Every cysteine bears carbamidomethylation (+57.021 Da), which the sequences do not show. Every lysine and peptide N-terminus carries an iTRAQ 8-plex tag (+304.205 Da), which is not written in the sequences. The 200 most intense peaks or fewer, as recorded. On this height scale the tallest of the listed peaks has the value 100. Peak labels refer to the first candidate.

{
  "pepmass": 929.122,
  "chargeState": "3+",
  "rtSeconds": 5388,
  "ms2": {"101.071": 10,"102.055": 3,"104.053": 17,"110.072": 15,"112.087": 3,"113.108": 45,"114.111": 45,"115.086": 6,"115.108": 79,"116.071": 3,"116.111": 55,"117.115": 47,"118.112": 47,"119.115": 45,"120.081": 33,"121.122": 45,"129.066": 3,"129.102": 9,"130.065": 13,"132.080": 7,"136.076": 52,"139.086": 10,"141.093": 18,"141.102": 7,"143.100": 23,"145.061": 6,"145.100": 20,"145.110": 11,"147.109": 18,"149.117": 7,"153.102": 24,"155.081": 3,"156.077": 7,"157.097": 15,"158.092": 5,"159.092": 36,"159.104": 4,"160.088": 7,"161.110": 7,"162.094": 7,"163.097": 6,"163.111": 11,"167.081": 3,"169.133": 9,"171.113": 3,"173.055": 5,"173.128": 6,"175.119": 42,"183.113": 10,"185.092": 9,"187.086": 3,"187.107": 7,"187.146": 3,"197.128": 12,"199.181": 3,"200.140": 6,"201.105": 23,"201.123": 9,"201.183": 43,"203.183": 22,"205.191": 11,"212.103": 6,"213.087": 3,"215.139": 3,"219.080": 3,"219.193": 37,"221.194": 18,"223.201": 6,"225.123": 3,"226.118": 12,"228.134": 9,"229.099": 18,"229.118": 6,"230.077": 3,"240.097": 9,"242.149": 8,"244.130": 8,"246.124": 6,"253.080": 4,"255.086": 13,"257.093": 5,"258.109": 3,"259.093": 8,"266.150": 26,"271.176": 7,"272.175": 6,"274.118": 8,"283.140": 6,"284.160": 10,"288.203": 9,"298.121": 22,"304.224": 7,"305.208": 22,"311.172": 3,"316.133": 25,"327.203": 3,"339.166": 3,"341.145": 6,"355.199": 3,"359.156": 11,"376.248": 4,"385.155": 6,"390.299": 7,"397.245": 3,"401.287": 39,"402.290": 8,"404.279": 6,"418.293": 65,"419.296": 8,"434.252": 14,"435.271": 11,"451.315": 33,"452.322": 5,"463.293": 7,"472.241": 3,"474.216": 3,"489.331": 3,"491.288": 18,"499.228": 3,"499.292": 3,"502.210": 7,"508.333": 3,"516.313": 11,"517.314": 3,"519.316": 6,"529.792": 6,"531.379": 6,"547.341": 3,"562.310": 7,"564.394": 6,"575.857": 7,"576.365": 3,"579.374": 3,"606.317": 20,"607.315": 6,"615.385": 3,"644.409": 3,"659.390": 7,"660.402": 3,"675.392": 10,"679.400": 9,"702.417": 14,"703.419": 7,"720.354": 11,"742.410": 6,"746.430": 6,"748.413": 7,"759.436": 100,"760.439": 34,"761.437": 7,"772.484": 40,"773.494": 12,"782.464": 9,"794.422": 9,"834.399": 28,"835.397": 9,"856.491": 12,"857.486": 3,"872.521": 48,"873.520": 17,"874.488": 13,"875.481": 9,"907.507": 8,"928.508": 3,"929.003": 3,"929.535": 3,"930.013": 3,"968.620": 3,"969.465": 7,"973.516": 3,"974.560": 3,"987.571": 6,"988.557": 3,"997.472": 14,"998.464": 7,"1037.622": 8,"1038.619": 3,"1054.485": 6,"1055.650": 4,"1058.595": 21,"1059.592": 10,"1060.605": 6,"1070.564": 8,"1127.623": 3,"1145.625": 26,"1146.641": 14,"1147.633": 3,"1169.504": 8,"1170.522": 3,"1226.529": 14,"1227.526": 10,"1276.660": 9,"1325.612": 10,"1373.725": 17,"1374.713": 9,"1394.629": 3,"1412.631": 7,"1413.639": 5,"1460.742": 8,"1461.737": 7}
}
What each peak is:
- 175.119: y1
- 288.203: y2
- 401.287: y3
- 516.313: y4
- 615.385: y5
- 702.417: y6
- 759.436: y7
- 872.521: y8
- 1058.595: y9
- 529.792: y9^2
- 1145.625: y10
- 1276.660: y11
- 1373.725: y12
- 1460.742: y13
- 491.288: b1
- 606.317: b2
- 720.354: b3
- 834.399: b4
- 997.472: b5
- 1054.485: b6
- 1169.504: b7
- 1226.529: b8
- 1325.612: b9
- 1412.631: b10
- 158.092: y1-NH3
- 271.176: y2-NH3
- 499.292: y4-NH3
- 742.410: y7-NH3
- 1127.623: y10-H2O
- 1394.629: b10-H2O
- 463.293: a1
- 969.465: a5
- 226.118: internal GVS-H2O
- 230.077: internal GDG
- 244.130: internal GVS
- 266.150: internal VSP-H2O
- 284.160: internal VSP
- 298.121: internal SPM-H2O
- 316.133: internal SPM
- 359.156: internal DGVS
- 502.210: internal PMSW
- 104.053: Imm-M
- 112.087: Imm-R-NH3
- 136.076: Imm-Y
- 159.092: Imm-W
- 113.108: reporter ion
- 114.111: reporter ion
- 115.108: reporter ion
- 116.111: reporter ion
- 117.115: reporter ion
- 118.112: reporter ion
- 119.115: reporter ion
- 121.122: reporter ion
- 402.290: y3 13C
- 517.314: y4 13C
- 607.315: b2 13C
- 703.419: y6 13C
- 760.439: y7 13C
- 761.437: y7 13C2
- 835.397: b4 13C
- 873.520: y8 13C
- 1059.592: y9 13C
- 1227.526: b8 13C
- 1413.639: b10 13C
- 1461.737: y13 13C
Putative peptide: WDNNYGDGVSPMSWIGSVDILR
Confidence: high, 99%
Elemental formula: C117[13C]7H185N32[15N]O38S; Explained intensity: 52%; Bonds covered: 21 of 21; Source protein: Protein-glutamine gamma-glutamyltransferase 2 (TGM2, P21980); Residues: 241-262; Species: Homo sapiens; Measured neutral mass: 2784.344 Da
Probable second peptide in the scan: ELQAQLQEQQVQVEMDMSKPDLTAALR/4 at m/z 927.74, with b2 547.341, y6 644.409, b3 675.392, b4 746.430, y8 856.491, b5 874.488, b6 987.571

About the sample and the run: The sample was prepared from Homo sapiens. Conditions of this sample: material: uterosacral ligament connective tissue. The digesting enzyme was trypsin. Spectra from Q Exactive.